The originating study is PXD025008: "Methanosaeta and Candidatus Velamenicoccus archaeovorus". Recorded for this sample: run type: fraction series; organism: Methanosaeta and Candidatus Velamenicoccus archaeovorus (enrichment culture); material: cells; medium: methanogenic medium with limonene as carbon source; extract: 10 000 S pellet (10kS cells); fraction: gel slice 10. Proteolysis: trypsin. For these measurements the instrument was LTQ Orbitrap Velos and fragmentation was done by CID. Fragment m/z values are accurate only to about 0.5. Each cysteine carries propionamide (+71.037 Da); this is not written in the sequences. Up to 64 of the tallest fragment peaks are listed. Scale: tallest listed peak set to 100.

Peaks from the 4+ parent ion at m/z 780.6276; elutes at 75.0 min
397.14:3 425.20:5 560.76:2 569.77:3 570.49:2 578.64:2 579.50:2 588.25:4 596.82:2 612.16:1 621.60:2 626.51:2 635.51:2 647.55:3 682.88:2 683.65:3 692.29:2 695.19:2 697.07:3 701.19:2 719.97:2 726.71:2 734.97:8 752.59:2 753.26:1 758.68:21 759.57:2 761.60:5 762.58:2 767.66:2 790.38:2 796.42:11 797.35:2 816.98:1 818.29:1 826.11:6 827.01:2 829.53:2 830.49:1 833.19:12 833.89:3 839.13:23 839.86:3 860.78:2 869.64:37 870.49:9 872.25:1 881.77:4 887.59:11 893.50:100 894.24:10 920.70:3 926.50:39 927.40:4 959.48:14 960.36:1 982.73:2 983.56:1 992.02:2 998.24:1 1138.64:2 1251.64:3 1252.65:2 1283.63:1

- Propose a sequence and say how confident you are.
  #1 EDVVYQLATHILSEEVTHEEM(ox)FENLK	99%

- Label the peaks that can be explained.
  b(4)-H2O = 425.20; b(5)-H2O = 588.25; b(11)(2+) = 635.51; y(10)(2+) = 647.55; y(11)(2+) = 697.07; y(19)(3+) = 758.68; y(12)(2+) = 761.60; y(20)(3+) = 796.42; y(13)(2+) = 826.11; b(7)-H2O = 829.53; b(7)-H2O+i = 830.49; y(21)-H2O(3+) or y(21)-NH3(3+) = 833.19; y(21)(3+) = 839.13; y(14)(2+) = 869.64; y(22)-NH3(3+) or y(22)-H2O(3+) = 887.59; y(22)(3+) = 893.50; y(7) = 926.50; y(7)+i = 927.40; y(24)(3+) = 959.48; y(16)(2+) = 982.73; b(11)-H2O = 1251.64